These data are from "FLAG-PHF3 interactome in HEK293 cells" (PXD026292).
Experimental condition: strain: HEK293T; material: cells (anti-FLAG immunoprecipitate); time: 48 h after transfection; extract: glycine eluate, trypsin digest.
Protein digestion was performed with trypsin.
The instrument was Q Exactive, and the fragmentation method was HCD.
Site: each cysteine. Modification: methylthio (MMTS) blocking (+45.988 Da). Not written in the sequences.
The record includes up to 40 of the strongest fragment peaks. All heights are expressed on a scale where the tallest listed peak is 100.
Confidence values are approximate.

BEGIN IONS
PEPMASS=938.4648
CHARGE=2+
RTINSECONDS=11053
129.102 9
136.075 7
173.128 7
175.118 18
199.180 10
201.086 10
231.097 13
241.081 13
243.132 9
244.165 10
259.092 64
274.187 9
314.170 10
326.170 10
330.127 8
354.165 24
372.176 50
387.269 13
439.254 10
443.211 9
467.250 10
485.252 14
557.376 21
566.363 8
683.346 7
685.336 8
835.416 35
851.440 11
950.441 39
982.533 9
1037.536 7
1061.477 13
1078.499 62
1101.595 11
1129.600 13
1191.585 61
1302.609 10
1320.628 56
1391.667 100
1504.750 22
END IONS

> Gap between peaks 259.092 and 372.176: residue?
Taking the difference yields 113.084, in agreement with leucine or isoleucine (L/I), residue mass 113.084.

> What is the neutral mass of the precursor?
Neutral mass = 2 × (m/z − 1.00728) = 1874.915 Da.

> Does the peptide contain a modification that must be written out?
No, there is none to report.

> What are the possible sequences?
EELIAELQDCEGLIVR
Certainty: 99%

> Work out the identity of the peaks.
175.118 y1
274.187 y2
387.269 y3
557.376 y5
835.416 y7
950.441 y8
1078.499 y9
1191.585 y10
1320.628 y11
1391.667 y12
1504.750 y13
259.092 b2
372.176 b3
685.336 b6
1061.477 y9-17
1302.609 y11-18
241.081 b2-18
354.165 b3-18
467.250 b4-18
231.097 a2
201.086 int AE
243.132 int EL
314.170 int IAE

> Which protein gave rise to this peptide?
D-3-phosphoglycerate dehydrogenase (PHGDH, O43175), residues 39 to 54.

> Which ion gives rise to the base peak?
The ion observed at m/z 1391.667 is y12. It represents the last 12 residues (AELQDCEGLIVR), charge 1+.

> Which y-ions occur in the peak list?
y1, y2, y3, y5, y7, y8, y9, y10, y11, y12 and y13.

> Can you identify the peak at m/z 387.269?
The ion y3 accounts for m/z 387.269: the last 3 residues (IVR), charge 1+.